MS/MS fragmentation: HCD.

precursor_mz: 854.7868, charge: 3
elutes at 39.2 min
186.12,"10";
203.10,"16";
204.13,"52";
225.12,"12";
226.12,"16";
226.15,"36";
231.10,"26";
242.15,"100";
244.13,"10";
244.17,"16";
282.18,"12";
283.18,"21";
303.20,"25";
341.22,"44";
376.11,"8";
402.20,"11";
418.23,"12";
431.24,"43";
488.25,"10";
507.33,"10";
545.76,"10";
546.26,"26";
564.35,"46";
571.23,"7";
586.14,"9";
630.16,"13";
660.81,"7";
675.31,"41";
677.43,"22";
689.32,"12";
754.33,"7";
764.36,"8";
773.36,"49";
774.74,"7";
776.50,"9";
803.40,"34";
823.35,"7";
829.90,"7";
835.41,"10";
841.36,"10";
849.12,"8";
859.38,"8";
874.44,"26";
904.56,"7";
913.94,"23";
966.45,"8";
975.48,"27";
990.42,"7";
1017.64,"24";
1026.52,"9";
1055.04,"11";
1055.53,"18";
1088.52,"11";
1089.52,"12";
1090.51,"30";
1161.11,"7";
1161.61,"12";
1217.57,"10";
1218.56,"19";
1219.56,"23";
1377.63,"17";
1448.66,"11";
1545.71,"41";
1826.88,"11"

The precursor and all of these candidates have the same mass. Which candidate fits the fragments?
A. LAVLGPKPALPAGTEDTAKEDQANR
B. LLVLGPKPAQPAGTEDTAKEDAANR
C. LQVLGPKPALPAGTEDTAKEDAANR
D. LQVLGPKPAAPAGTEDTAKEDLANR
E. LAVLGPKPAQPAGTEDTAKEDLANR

C fits best. b and y ions matched to peaks: 4 for A, 18 for B, 27 for C, 9 for D and 2 for E.

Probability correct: 99%
Peaks accounted for:
- 203.10: internal TE-CO
- 225.12: b(2)-NH3
- 226.12: internal PAG
- 226.15: internal PK
- 231.10: internal TE
- 242.15: b(2)
- 282.18: internal PAL
- 283.18: internal GPK
- 341.22: b(3)
- 402.20: y(7)++
- 431.24: y(4)
- 488.25: y(9)++
- 507.33: internal PKPAL
- 545.76: y(10)++
- 546.26: y(5)
- 571.23: internal PAGTED
- 660.81: y(12)++
- 675.31: y(6)
- 689.32: y(13)++
- 764.36: y(15)-H2O++
- 773.36: y(15)++
- 803.40: y(7)
- 829.90: y(16)++
- 849.12: prec-NH3+++
- 874.44: y(8)
- 904.56: b(9)
- 913.94: y(18)++
- 975.48: y(9)
- 1017.64: b(10)
- 1026.52: y(20)++
- 1055.04: y(21)++
- 1055.53: y(21)++ M+1
- 1090.51: y(10)
- 1161.11: y(23)++
- 1161.61: y(23)++ M+1
- 1219.56: y(11)
- 1377.63: y(13)
- 1448.66: y(14)
- 1545.71: y(15)
- 1826.88: y(18)